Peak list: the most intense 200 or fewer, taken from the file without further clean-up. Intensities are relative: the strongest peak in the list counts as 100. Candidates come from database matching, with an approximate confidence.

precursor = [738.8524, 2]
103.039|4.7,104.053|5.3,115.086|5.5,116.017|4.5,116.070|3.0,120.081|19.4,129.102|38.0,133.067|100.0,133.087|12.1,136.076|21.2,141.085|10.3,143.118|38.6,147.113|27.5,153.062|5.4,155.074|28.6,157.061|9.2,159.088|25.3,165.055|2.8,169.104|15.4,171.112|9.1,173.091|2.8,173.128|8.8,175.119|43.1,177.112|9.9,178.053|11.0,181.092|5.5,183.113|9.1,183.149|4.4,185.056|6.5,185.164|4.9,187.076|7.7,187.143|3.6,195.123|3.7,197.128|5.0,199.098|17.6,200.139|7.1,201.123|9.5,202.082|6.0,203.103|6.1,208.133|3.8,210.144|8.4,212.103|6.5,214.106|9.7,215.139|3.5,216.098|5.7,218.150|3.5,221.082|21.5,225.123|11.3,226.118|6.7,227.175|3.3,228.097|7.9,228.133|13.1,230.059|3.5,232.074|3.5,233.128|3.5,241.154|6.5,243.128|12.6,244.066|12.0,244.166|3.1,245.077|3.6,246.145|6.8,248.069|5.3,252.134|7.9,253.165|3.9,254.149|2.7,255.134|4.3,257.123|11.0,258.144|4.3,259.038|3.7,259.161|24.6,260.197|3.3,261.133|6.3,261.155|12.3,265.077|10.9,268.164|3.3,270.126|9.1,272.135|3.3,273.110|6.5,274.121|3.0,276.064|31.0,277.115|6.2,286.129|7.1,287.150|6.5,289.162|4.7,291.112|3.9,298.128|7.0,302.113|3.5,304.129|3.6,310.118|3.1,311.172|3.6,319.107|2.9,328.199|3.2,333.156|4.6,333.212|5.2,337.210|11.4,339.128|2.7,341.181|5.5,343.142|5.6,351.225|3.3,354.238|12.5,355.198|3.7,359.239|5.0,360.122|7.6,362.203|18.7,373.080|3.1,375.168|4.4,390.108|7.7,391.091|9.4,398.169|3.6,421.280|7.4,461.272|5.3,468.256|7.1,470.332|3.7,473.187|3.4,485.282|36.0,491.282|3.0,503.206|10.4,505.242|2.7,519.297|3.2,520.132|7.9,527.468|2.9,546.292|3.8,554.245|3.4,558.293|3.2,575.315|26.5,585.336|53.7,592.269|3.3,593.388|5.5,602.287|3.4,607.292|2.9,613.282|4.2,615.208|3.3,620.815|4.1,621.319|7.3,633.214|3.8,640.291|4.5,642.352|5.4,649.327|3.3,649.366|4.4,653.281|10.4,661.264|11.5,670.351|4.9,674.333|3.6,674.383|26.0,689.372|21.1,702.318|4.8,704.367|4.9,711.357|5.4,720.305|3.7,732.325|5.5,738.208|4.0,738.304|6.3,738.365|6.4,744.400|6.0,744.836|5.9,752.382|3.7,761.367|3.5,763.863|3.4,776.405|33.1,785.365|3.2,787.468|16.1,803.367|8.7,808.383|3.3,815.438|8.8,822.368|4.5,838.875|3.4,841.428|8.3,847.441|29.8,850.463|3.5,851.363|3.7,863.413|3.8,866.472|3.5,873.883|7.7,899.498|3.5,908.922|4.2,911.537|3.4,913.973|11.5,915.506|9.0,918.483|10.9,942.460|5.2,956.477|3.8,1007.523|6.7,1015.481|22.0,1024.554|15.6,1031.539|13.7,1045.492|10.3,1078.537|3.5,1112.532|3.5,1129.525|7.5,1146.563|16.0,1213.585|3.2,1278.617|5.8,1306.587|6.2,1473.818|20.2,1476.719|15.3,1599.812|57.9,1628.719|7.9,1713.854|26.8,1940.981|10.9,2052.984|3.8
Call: GLC(cam)DDELVNVTNK
Certainty: highly likely, 90%
Alternative assignments: n/a
Modified residues: carbamidomethylation on C3
Molecular formula: C60H101N17O24S
Error: -1.6 ppm
Matched intensity: 14%
Backbone bonds with an ion: 10 of 12
Protein match: Clathrin heavy chain (LOC112293143, A9RFW2)
Residues: 938-950
Neutral mass: 1475.690 Da
Order not shown by the fragments: G1-L2, D5-E6
What each peak is: 143.118 a2, 129.102 y1-H2O, 147.113 y1, 575.315 y5, 674.383 y6, 362.203 y3, 787.468 y7, 1146.563 y10, 1031.539 y9, 261.155 y2, 171.112 b2, 1306.587 y11, 461.272 y4, 558.293 y5-NH3

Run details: Sample conditions: organism: Physcomitrella patens. Protease: trypsin. Mass spectrometer used: Q Exactive.